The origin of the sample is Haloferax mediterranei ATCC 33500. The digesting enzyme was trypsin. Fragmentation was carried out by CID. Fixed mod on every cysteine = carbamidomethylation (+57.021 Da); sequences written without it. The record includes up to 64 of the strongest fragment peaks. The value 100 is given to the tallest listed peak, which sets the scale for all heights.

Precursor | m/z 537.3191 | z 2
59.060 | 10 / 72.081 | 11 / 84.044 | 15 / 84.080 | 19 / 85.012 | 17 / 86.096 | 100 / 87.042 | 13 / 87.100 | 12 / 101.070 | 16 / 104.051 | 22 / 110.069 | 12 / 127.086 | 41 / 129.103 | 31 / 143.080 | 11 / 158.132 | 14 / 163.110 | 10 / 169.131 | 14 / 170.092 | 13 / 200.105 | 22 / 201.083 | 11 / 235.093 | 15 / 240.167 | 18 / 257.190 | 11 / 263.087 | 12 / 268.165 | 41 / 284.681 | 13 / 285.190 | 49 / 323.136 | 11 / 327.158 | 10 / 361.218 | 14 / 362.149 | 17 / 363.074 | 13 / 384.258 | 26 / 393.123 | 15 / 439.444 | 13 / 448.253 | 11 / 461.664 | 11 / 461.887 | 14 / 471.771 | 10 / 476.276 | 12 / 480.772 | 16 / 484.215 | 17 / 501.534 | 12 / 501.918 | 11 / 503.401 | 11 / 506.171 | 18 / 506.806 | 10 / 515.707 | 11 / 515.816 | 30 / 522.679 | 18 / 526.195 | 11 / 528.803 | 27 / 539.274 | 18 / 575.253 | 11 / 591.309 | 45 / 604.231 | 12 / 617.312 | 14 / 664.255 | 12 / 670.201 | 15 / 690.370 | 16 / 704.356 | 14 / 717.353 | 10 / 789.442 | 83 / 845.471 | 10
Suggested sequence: IK[Carbamyl]VVDSTLR (confidence 90%)
Modified residues: carbamylation on K2; Molecular formula: C46H84N14O15; Monoisotopic mass: 1072.6241 Da; Precursor mass error: -0.4 ppm; Matched intensity: 37%; From protein: Right-handed parallel beta-helix repeat-containing protein (HFX_6067, I3RAD4); Observed mass: 1072.624 Da
Annotated peaks:
| m/z | ion |
|---|---|
| 72.08 | Imm-V |
| 86.10 | Imm-L/I |
| 87.10 | Imm-L/I M+1 |
| 268.17 | b(2)-NH3+ |
| 285.19 | b(2)+ |
| 384.26 | b(3)+ |
| 471.77 | y(8)-H2O++ |
| 476.28 | y(4)+ |
| 480.77 | y(8)++ |
| 528.80 | prec-NH3++ |
| 591.31 | y(5)+ |
| 690.37 | y(6)+ |
| 789.44 | y(7)+ |